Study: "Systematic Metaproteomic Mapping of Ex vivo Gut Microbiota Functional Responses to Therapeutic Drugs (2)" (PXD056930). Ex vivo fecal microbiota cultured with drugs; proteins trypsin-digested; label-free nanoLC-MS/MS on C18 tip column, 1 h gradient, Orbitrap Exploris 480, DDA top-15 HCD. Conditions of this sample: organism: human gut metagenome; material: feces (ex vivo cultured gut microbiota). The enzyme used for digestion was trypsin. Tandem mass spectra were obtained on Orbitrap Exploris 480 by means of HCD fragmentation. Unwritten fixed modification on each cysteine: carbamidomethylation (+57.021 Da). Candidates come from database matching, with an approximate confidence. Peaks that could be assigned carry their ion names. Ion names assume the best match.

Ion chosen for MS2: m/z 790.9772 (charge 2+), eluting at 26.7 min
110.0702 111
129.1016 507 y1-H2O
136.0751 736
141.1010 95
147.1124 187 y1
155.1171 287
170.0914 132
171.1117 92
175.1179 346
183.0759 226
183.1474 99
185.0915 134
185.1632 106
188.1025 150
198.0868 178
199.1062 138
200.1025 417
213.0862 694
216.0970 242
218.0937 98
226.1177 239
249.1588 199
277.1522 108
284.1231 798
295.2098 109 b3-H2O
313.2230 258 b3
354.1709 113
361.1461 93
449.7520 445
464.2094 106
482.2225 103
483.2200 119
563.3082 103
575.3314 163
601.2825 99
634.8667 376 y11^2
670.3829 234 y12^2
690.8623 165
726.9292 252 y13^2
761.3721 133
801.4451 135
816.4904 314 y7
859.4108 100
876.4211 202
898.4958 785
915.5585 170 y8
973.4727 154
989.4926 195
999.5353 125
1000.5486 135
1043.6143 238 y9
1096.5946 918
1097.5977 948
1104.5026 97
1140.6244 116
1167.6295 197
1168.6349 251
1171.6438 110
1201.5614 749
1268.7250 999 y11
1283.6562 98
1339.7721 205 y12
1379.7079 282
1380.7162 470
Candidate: KLAPQQVSAEILRK
Estimated confidence: 0.99
Close rivals: none close
PTMs: none; Chemical formula: C70H125N21O20; Precursor mass error: -0.7 ppm; Cleavages seen: 7 of 13